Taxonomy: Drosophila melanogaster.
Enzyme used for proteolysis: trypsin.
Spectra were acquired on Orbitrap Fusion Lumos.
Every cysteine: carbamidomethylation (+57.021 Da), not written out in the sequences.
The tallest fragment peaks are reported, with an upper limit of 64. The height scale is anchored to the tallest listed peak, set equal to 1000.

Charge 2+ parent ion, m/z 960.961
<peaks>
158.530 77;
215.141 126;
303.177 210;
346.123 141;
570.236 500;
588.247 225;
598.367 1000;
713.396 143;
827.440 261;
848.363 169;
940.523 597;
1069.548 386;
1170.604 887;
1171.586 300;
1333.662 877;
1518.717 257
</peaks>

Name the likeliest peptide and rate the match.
{"EICNAYTELNDPVVQR": "99%"}

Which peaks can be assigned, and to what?
- 215.141: a2
- 303.177: y2
- 570.236: b5-H2O
- 588.247: b5
- 598.367: y5
- 713.396: y6
- 827.440: y7
- 940.523: y8
- 1069.548: y9
- 1170.604: y10
- 1333.662: y11

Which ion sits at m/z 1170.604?
The annotation at m/z 1170.604 is y10, which stands for the last 10 residues (TELNDPVVQR), charge 1+.